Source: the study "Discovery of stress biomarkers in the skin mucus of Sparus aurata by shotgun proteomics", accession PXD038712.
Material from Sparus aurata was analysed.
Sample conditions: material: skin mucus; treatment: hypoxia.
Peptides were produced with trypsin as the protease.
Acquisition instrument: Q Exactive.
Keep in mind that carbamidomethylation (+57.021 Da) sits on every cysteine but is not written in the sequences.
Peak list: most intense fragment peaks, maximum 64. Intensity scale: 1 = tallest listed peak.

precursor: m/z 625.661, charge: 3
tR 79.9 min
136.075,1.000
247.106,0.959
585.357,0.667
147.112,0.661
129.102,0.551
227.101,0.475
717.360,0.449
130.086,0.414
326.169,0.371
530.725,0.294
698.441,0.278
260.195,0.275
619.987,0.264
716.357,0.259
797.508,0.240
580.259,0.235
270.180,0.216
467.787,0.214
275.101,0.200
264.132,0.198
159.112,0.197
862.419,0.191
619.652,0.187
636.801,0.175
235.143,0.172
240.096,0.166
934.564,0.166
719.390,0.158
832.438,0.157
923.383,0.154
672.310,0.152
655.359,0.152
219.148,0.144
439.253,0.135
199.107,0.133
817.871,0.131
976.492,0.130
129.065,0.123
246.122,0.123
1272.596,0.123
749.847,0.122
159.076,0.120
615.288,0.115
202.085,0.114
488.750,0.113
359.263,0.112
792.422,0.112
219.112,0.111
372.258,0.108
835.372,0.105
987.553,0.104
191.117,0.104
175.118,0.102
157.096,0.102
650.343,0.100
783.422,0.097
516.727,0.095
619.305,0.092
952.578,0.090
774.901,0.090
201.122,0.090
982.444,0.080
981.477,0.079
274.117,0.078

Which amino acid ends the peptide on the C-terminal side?
That is lysine (K).

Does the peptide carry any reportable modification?
No.

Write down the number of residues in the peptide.
Number of residues: 15.

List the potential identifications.
QYEQQTYHVIPEVIK - 99%

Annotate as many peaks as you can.
  136.08 imm. Y
  585.36 y5
  147.11 y1
  129.10 y1-18
  227.10 int. PE
  130.09 y1-17
  326.17 int. PEV
  530.73 b8-18^2
  698.44 y6
  260.20 y2
  619.99 parent-17^3
  797.51 y7
  580.26 b9-18^2
  467.79 y8^2
  275.10 b2-17
  264.13 a2
  619.65 parent-18^3
  636.80 b10-18^2
  934.56 y8
  719.39 y12-17^2
  923.38 b7-18
  655.36 y11-17^2
  439.25 int. VIPE
  199.11 int. PE-28
  1272.60 b10-18
  749.85 b12-18^2
  359.26 y3
  792.42 y13^2
  783.42 y13-18^2
  274.12 b2-18
Another precursor seems to contribute: GVLFYGPPGCGK (2+, m/z 626.31): b2 157.10, b3 270.18, y6 615.29, y7 672.31, y8 835.37, y9 982.44